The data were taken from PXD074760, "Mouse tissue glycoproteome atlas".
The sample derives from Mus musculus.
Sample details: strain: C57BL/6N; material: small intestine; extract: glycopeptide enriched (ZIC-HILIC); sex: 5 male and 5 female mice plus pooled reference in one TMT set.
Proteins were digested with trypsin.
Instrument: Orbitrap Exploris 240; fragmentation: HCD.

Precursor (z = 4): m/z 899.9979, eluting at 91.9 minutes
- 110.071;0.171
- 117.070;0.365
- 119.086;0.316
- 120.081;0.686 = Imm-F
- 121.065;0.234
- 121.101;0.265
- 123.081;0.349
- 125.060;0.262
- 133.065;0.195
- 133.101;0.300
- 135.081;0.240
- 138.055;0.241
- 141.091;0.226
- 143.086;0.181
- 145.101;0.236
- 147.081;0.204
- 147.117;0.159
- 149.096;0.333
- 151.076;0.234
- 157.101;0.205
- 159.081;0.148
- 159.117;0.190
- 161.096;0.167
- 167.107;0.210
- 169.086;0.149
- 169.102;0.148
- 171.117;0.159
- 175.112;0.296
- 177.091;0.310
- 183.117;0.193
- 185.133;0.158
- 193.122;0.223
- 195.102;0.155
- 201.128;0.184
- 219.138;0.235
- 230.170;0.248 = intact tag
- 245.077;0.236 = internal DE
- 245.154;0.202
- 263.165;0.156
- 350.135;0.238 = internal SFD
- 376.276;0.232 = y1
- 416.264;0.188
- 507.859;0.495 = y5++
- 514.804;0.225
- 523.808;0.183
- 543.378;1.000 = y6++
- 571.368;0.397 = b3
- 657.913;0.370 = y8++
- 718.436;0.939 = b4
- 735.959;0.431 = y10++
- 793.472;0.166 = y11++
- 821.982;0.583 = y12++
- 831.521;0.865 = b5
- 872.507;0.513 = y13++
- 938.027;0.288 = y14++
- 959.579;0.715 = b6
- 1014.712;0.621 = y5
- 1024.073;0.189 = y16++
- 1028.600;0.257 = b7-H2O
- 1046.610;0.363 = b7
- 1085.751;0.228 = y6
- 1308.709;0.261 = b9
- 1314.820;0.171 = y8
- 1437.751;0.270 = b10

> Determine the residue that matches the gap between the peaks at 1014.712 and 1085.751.
It works out to 71.039, which fits alanine (A) (residue mass 71.037).

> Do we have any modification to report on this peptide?
Yes, it bears a TMT 6/10/11-plex tag on the N-terminus, a TMT 6/10/11-plex tag on K26 and a TMT 6/10/11-plex tag on K27.

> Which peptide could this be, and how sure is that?
(tmt)-IVEFLQSFDEITAMTGDGVNDAPALK(tmt)K(tmt)
Probability: 99%

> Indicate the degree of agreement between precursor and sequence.
The expected m/z is 899.9927, making the error +5.8 ppm.

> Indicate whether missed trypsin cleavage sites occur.
The enzyme failed to cut after K26, giving a count of 1.

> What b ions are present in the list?
b3, b4, b5, b6, b7, b9 and b10.